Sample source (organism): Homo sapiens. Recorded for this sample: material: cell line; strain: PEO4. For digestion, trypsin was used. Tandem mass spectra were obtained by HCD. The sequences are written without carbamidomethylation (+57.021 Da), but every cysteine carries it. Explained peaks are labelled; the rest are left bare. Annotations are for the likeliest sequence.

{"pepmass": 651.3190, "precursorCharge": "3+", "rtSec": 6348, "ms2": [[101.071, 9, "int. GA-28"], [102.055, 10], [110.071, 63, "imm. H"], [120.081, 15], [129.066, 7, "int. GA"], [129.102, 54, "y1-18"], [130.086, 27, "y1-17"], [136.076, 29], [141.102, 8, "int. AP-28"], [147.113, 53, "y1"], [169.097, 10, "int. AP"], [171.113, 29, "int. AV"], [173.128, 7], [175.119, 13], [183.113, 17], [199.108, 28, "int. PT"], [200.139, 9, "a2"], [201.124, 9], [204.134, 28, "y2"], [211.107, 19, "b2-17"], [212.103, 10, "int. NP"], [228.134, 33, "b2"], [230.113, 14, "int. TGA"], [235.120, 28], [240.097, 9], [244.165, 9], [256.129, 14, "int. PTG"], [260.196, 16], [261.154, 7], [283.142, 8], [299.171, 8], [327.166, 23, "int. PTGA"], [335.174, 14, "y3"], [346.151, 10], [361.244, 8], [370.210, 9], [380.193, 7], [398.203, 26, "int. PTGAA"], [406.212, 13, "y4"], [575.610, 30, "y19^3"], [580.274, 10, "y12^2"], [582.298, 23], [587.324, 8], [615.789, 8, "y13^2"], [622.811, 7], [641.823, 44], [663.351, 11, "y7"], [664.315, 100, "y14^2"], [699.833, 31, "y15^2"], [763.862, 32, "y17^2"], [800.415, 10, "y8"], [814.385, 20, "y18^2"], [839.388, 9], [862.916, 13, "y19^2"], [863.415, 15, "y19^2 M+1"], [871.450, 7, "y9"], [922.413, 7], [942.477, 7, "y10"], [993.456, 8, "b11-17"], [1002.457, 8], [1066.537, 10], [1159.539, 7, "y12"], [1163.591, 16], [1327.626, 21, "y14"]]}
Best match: LNPTGAAPAGCAAHSAVAMGK
Conf.: 99%
Modified residues: only the fixed ones
Theoretical neutral mass: 1950.9404 Da
Precursor error: -2.7 ppm
Share of listed intensity explained: 70%
Order taken from the database: L1-N2, G5-A6, G10-C11, S15-V17